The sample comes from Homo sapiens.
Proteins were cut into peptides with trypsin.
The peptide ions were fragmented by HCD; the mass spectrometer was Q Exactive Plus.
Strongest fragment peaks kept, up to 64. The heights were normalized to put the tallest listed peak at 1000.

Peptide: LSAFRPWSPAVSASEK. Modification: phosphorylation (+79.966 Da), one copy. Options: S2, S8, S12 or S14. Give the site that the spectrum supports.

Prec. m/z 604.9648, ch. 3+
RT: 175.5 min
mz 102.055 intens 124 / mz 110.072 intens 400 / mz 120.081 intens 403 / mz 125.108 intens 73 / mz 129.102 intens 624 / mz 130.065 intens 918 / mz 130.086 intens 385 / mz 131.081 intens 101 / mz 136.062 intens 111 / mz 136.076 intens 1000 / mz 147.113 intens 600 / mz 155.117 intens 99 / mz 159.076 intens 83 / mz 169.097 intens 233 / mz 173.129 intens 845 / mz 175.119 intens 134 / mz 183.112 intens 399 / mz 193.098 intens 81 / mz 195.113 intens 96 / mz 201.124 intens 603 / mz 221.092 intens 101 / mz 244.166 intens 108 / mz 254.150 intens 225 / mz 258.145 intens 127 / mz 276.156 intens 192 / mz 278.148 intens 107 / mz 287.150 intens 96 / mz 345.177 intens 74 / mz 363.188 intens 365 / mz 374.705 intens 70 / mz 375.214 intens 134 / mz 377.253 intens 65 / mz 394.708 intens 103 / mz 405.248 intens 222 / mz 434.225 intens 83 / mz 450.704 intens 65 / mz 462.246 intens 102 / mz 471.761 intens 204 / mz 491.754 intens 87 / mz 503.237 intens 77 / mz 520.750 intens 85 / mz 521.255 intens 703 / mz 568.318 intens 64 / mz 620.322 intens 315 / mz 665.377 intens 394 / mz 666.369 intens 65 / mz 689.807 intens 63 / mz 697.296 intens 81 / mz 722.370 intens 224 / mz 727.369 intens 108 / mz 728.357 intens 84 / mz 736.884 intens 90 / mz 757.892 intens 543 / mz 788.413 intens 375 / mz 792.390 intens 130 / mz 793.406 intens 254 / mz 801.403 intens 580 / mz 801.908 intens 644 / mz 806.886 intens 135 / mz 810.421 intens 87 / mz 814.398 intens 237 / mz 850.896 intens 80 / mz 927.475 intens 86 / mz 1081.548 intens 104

So it is S8: LSAFRPWS[+79.9663]PAVSASEK. When tested against y5 at 521.255, y6 at 620.322 and y8 at 788.413, the placement at S8 holds and the placement at S12 does not. Supporting ion data: b2 at 201.124 and y14^2+ at 806.886. Fit: S8, not S2. y3 at 363.188, y5 at 521.255 and y8 at 788.413: consistent with S8, not with S14.

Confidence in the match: fairly high, 90%
What each peak is:
- 102.055: immonium E
- 120.081: immonium F
- 129.102: y1-H2O
- 130.086: y1-NH3
- 131.081: SA-CO internal
- 147.113: y1
- 159.076: SA internal
- 169.097: PA internal
- 173.129: a2
- 183.112: b2-H2O
- 201.124: b2
- 244.166: a3
- 254.150: b3-H2O
- 258.145: y2-H2O
- 276.156: y2
- 345.177: y3-H2O
- 363.188: y3
- 375.214: AFR internal
- 394.708: y8^2+
- 434.225: y4
- 462.246: SAFR internal
- 521.255: y5
- 620.322: y6
- 722.370: y13-H3PO4^2+
- 757.892: y14-H3PO4^2+
- 788.413: y8
- 801.403: y15-H3PO4^2+
- 801.908: y15-H3PO4^2+ M+1
- 806.886: y14^2+
- 927.475: b8-H3PO4